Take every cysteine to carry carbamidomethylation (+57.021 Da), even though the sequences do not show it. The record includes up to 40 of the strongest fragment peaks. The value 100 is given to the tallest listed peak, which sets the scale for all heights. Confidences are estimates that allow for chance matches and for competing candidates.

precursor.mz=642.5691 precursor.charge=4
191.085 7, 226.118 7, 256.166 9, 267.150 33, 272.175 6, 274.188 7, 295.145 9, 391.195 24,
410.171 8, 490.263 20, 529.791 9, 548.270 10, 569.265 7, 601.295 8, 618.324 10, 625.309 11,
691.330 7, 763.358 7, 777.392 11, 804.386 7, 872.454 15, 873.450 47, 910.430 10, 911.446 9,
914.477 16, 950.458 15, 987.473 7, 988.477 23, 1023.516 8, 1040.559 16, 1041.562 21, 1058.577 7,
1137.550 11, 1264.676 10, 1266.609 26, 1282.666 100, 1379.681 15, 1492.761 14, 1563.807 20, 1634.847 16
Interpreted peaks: y3+ at 391.20; y4+ at 490.26; y5+ at 618.32; y7+ at 804.39; b11+ at 1266.61; b12+ at 1379.68; b13+ at 1492.76; b14+ at 1563.81; b15+ at 1634.85; y5-NH3+ at 601.30; b16-H2O++ at 873.45; int. LAA at 256.17
Call: VGKDEKDEEVHLLAAEGEQVTDR
Confidence in the match: 0.90
Next best: none
Chemical formula: C107H175N31O42
Intensity explained: 35%
Backbone bonds with an ion: 9 of 22
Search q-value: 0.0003
Organism: Streptomyces rimosus
Measured neutral mass: 2566.247 Da

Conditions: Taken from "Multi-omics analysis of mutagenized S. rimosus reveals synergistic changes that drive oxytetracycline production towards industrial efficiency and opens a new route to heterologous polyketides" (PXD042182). Sampled organism(s): Streptomyces rimosus subsp. rimosus. Recorded for this sample: material: cells. Protease: trypsin. These spectra were measured on Q Exactive HF. The peak lists were processed by MaxQuant, which moves fragments of known charge to their 1+ m/z.